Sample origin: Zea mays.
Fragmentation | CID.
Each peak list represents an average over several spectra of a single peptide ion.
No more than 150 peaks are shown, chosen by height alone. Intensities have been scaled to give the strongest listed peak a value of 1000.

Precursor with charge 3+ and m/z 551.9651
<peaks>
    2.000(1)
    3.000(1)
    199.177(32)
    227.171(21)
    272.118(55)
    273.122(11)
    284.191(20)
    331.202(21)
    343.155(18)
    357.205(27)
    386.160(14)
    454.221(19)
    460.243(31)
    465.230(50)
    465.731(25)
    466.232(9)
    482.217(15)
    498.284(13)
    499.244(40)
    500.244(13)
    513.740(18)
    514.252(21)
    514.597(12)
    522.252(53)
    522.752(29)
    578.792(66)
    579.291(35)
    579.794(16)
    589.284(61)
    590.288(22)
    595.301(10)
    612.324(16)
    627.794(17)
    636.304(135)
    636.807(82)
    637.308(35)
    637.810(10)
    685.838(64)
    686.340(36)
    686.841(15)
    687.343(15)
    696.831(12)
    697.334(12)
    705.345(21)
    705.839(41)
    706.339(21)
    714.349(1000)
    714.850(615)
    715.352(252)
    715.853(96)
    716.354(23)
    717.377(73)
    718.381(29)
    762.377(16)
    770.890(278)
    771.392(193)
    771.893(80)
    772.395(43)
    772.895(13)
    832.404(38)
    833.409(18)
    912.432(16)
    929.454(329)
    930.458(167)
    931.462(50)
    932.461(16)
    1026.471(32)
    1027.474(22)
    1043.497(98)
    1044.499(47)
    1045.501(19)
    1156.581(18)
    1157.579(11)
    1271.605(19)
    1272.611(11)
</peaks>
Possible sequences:
  IIGVDLNPDKEEVGR | 99%
Matched intensity: 95%; Bonds covered: 12 of 14; Order not fixed by the main ion series: V13-R15
Identified fragments: 199.177 a2 | 227.171 b2 | 272.118 int(GVD) | 273.122 int(GVD) M+1 | 284.191 b3 | 331.202 y3 | 343.155 int(DLN) | 460.243 y4 | 465.230 y8(2+) | 465.731 y8(2+) M+1 | 466.232 y8(2+) M+2 | 498.284 b5 | 513.740 y9-NH3(2+) | 522.252 y9(2+) | 522.752 y9(2+) M+1 | 578.792 y10(2+) | 579.291 y10(2+) M+1 | 579.794 y10(2+) M+2 | 589.284 y5 | 590.288 y5 M+1 | 627.794 y11-NH3(2+) | 636.304 y11(2+) | 636.807 y11(2+) M+1 | 637.308 y11(2+) M+2 | 637.810 y11(2+) M+3 | 685.838 y12(2+) | 686.340 y12(2+) M+1 | 686.841 y12(2+) M+2 | 687.343 y12(2+) M+3 | 705.345 y13-H2O(2+) | 705.839 y13-NH3(2+) | 706.339 y13-NH3(2+) M+1 | 714.349 y13(2+) | 714.850 y13(2+) M+1 | 715.352 y13(2+) M+2 | 715.853 y13(2+) M+3 | 717.377 y6 | 718.381 y6 M+1 | 762.377 y14-NH3(2+) | 770.890 y14(2+) | 771.392 y14(2+) M+1 | 771.893 y14(2+) M+2 | 772.395 y14(2+) M+3 | 832.404 y7 | 833.409 y7 M+1 | 912.432 y8-NH3 | 929.454 y8 | 930.458 y8 M+1 | 931.462 y8 M+2 | 932.461 y8 M+3 | 1026.471 y9-NH3 | 1027.474 y9-NH3 M+1 | 1043.497 y9 | 1044.499 y9 M+1 | 1045.501 y9 M+2 | 1156.581 y10 | 1157.579 y10 M+1 | 1271.605 y11 | 1272.611 y11 M+1